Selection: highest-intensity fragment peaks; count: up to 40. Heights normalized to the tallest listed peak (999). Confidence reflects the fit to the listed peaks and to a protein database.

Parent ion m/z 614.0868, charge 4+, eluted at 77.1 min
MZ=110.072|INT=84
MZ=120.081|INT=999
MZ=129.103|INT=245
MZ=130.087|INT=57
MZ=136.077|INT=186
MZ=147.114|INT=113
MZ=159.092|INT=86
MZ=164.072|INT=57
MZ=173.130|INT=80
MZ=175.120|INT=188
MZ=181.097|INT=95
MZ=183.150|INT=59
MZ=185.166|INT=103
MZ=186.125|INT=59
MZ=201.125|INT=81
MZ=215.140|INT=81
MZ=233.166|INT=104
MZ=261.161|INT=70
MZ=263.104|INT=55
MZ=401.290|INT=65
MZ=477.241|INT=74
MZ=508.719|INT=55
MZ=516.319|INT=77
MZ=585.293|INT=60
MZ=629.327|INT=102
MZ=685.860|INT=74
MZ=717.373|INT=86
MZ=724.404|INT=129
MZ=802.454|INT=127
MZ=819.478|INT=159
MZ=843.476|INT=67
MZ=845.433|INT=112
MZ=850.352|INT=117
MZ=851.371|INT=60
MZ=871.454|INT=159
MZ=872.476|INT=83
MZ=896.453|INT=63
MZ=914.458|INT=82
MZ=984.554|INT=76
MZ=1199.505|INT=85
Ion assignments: immonium H at 110.072; immonium F at 120.081; immonium Y at 136.077; y_1 at 175.120; internal LF-28 at 233.166; internal LF at 261.161; y_9-17(2+) at 585.293; y_10(2+) at 629.327; y_11(2+) at 685.860; y_5 at 717.373; b_6 at 724.404; y_6 at 845.433; b_8 at 984.554
Best candidate: LRDEPLFLVLAQNVQHYLER
Certainty: 90%
Modified residues: none
Theoretical neutral mass: 2452.3227 Da
Error: -1.9 ppm
Matched intensity: 48%
Precursor neutral mass: 2452.318 Da
Stretches of unproven order: L1-L6, F7-L8, A11-V14, H16-E19

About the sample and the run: The protease here was trypsin. How were the ions fragmented? By HCD.